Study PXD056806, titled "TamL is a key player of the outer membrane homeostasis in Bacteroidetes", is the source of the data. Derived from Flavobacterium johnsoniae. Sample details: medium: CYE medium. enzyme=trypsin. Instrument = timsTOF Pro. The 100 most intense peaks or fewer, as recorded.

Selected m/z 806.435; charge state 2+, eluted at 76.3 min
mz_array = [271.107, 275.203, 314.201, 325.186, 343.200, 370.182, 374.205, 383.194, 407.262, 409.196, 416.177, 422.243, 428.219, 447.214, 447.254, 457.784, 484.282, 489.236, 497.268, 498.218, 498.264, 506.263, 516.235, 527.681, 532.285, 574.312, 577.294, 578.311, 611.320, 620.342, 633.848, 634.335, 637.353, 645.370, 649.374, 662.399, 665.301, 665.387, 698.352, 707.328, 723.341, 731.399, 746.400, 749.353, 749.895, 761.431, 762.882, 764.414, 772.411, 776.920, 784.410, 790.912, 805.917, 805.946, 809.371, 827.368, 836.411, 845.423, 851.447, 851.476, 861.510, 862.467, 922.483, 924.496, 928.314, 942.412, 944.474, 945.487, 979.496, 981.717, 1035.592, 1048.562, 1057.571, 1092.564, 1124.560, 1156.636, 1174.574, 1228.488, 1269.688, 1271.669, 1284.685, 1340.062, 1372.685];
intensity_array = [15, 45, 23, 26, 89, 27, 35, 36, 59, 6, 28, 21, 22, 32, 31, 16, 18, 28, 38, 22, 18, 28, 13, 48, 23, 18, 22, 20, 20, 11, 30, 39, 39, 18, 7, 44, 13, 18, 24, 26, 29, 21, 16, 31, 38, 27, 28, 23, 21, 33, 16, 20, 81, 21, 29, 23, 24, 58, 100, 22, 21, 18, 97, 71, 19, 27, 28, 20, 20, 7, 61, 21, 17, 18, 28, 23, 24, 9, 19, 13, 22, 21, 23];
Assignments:
- y7, 851.447
- y8, 922.483
- b4, 343.200
- y9, 1035.592
- y3, 407.262
- b5, 506.263
- b8, 761.431
- b4-H2O, 325.186
- y6, 764.414
- b6, 577.294
- y11, 1269.688
- y6-H2O, 746.400
Best hit: SGVVYAIASDEIFLK - 0.99
Chemical formula: C75H118N16O23 | Intensity explained: 24% | Backbone bonds with an ion: 7 of 14 | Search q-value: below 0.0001 | Organism: Flavobacterium johnsoniae | Order not fixed by the main ion series: S1-V4, D10-I12, F13-K15